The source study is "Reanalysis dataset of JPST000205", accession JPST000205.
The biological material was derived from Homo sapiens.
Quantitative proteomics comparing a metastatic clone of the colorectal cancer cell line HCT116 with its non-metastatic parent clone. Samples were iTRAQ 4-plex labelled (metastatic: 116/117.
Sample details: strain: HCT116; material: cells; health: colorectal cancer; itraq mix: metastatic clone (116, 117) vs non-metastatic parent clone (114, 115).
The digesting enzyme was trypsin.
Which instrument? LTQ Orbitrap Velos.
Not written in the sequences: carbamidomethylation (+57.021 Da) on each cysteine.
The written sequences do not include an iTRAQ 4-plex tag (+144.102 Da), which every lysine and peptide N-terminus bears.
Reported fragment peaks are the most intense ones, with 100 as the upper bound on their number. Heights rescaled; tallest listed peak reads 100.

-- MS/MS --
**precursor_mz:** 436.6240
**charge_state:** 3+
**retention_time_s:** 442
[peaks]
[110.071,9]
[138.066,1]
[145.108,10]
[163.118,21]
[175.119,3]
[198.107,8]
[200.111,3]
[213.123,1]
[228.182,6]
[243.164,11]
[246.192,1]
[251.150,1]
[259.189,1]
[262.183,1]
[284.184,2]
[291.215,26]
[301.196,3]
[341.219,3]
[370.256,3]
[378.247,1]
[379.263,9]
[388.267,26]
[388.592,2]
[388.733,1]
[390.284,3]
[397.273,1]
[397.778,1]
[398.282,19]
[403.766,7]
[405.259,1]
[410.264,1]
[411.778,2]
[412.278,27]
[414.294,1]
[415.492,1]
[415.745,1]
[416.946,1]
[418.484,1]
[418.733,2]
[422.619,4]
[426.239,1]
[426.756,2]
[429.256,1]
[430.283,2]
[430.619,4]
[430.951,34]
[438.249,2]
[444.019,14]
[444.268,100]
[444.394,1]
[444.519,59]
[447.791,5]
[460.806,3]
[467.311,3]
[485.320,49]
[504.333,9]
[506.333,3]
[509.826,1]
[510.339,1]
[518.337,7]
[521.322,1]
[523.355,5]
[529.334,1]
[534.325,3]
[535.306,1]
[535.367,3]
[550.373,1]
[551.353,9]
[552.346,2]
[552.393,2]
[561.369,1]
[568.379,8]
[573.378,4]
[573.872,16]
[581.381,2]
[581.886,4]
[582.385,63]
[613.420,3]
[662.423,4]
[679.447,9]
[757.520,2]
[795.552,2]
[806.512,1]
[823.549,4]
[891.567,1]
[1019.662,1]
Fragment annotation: 291.215 (y1 +K), 388.267 (y2 +P), 485.320 (y3 +P), 243.164 (y3^2), 757.520 (y4 +K), 379.263 (y4^2), 447.791 (y5^2 +H), 504.333 (y6^2 +L), 414.294 (b2 +RL), 551.353 (b3 +H), 823.549 (b4 +K), 412.278 (b4^2), 460.806 (b5^2 +P), 370.256 (y2-18), 467.311 (y3-18), 534.325 (b3-17), 403.766 (b4-17^2), 523.355 (a3), 795.552 (a4), 430.619 (precursor-18^3), 430.951 (precursor-17^3), 110.071 (immonium H), 145.108 (tag ion)
Best candidate: RLHKPPK 99%
Modified residues: only the fixed ones | Theoretical neutral mass: 1306.8563 Da | Cleavages seen: 6 of 6 | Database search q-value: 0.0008 | Protein: Alpha-actinin-1 (ACTN1, P12814) | Position in protein: 321-327 | Species: Homo sapiens